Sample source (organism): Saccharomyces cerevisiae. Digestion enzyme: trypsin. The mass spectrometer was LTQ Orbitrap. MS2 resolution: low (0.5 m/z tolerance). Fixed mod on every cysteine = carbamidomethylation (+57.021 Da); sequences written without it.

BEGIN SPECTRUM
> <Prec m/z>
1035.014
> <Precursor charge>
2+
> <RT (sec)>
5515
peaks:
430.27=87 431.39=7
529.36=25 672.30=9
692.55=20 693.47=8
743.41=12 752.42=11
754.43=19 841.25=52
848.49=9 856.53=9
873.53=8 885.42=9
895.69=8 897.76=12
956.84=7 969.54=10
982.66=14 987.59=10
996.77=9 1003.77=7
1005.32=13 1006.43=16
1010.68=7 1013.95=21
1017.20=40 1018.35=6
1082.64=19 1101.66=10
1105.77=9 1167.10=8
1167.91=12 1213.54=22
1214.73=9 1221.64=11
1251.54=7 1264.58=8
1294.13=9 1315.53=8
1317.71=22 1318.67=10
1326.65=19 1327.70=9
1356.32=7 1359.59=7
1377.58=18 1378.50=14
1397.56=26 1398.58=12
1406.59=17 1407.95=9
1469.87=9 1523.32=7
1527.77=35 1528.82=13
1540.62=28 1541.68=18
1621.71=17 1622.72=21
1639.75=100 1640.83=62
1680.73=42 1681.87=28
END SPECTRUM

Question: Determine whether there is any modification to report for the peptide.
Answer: Modifications to report: none.

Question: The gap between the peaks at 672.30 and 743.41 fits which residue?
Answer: The distance between the peaks is 71.11, which fits the residue mass of alanine (A), 71.04.

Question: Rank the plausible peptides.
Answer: DCIPSVALMNYIYVPGEK, 0.99

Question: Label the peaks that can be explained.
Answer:
m/z 430.27: y4
m/z 431.39: y4 isotope
m/z 529.36: y5
m/z 672.30: b6
m/z 692.55: y6
m/z 693.47: y6 isotope
m/z 743.41: b7
m/z 841.25: y15++
m/z 856.53: b8
m/z 897.76: y16++
m/z 969.54: b9-H2O
m/z 987.59: b9
m/z 1082.64: y9
m/z 1101.66: b10
m/z 1213.54: y10
m/z 1214.73: y10 isotope
m/z 1264.58: b11
m/z 1326.65: y11
m/z 1327.70: y11 isotope
m/z 1359.59: b12-H2O
m/z 1377.58: b12
m/z 1378.50: b12 isotope
m/z 1397.56: y12
m/z 1398.58: y12 isotope
m/z 1540.62: b13
m/z 1541.68: b13 isotope
m/z 1621.71: b14-H2O
m/z 1622.72: b14-NH3
m/z 1639.75: b14
m/z 1640.83: b14 isotope
m/z 1680.73: y15
m/z 1681.87: y15 isotope

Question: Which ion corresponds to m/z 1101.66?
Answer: m/z 1101.66 is labelled b10, which refers to the first 10 residues (DCIPSVALMN), charge 1+.